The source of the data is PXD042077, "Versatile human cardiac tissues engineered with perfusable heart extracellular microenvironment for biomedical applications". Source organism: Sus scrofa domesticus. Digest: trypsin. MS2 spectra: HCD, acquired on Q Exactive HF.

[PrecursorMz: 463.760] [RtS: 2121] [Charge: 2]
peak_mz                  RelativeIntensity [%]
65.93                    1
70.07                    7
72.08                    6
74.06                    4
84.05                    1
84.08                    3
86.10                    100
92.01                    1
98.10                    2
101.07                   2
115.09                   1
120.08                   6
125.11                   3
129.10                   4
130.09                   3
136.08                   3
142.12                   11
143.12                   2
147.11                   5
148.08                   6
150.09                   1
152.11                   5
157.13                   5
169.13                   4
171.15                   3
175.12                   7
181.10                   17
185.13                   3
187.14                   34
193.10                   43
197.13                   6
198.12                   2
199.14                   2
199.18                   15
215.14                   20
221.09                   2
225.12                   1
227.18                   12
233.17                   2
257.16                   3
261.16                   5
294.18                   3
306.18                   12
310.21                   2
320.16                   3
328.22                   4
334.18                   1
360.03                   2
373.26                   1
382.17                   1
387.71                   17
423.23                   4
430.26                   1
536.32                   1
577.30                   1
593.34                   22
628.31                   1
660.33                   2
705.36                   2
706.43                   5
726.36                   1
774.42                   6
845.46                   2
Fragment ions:
175.12 y1
373.26 y3
536.32 y4
593.34 y5
706.43 y6
221.09 b1
334.18 b2
257.16 y2-NH3
193.10 a1
306.18 a2
171.15 internal VV-CO
199.14 internal VV
320.16 internal GYV
72.08 immonium V
86.10 immonium L/I
136.08 immonium Y
Match: (cam)-YIGYVVR, moderate
Observed mass: 925.505 Da